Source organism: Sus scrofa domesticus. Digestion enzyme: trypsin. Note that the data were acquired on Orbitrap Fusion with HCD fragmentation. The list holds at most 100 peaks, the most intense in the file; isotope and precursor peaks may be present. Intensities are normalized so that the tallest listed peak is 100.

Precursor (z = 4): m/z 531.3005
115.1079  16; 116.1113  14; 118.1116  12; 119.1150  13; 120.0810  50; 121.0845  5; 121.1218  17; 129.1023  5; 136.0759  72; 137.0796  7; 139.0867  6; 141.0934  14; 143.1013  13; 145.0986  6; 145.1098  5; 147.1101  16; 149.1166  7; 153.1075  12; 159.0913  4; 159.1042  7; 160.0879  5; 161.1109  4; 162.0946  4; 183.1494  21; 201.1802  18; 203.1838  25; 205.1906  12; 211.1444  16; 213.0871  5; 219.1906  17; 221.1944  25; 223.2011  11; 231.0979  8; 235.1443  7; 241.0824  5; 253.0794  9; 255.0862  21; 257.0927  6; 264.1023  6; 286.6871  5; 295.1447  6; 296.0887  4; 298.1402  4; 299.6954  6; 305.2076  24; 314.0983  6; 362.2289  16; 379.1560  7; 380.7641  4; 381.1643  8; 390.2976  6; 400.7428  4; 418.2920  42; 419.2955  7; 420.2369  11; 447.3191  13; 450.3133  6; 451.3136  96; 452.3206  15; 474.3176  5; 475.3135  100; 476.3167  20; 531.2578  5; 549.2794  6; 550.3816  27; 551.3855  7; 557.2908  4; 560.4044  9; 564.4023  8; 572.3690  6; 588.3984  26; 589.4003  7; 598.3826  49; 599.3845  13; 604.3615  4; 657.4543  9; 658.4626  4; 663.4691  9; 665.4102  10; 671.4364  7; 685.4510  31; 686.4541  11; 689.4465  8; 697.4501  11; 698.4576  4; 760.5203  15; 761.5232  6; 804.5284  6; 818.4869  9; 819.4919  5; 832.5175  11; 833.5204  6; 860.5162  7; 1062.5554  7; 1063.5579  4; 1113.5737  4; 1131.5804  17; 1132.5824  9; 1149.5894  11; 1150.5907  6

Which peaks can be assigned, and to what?
475.31 [b2], 451.31 [y1], 136.08 [imm. Y], 598.38 [y2], 418.29 [b1], 588.40 [b3], 476.32 [b2 iso1], 121.12 [reporter], 1131.58 [b8-H2O], 115.11 [reporter], 452.32 [y1 iso1], 116.11 [reporter], 119.12 [reporter], 447.32 [a2], 599.38 [y2 iso1], 118.11 [reporter], 697.45 [y3], 1149.59 [b8], 560.40 [a3], 818.49 [b5], 1132.58 [b8-H2O iso1], 231.10 [internal TE], 689.45 [b4], 671.44 [b4-H2O], 419.30 [b1 iso1], 860.52 [y4], 137.08 [imm. Y iso1], 589.40 [b3 iso1], 1062.56 [b7], 1150.59 [b8 iso1], 299.70 [y2 2+], 390.30 [a1], 819.49 [b5 iso1], 213.09 [internal TE-H2O], 698.46 [y3 iso1], 1063.56 [b7 iso1]

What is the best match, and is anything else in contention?
(itraq8)-LGLTEEDSIYVFK(itraq8) 99%

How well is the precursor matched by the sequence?
Using the theoretical m/z of 531.3028, one obtains an error of -4.2 ppm.

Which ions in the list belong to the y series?
y1, y2, y3 and y4.

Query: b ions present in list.
b1, b2, b3, b4, b5, b7 and b8.

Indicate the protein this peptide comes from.
Calsequestrin (CASQ1, A0A8D0QQ55), residues 121 to 133.